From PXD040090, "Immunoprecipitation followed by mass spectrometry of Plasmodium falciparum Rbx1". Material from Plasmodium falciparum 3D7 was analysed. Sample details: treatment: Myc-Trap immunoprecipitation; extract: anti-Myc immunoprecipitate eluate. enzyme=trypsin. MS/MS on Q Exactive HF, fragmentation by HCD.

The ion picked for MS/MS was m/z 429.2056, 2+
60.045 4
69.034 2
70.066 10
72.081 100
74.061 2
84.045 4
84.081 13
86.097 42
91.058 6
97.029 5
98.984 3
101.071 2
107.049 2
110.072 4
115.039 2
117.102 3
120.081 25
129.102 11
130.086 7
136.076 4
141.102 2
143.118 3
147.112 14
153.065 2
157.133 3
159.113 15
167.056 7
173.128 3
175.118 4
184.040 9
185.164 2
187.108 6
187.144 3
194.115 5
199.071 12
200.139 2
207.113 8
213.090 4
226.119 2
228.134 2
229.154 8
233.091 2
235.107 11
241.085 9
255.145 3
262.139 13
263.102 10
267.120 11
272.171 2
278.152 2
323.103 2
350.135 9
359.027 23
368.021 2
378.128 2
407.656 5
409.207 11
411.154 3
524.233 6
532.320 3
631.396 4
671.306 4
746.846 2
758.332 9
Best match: VSFDFDK (prob. 0.99)
Modified residues: none
Elemental formula: C40H56N8O13
Precursor mass error: -0.0 ppm
From protein: E1 ubiquitin-activating enzyme (PF3D7_1225800, Q8I5F9)
Protein's organism: Plasmodium falciparum
Order not fixed by the main ion series: none
Assigned peaks:
y1+: 147.11
y2+: 262.14
y3+: 409.21
y4+: 524.23
y5+: 671.31
y6+: 758.33
b2+: 187.11
y1-H2O+: 129.10
y1-NH3+: 130.09
a2+: 159.11
int SF-CO: 207.11
int SF: 235.11
int FD: 263.10
int SFD: 350.14
int DFD: 378.13
imm(S): 60.05
imm(V): 72.08
imm(K-NH3): 84.08
imm(F): 120.08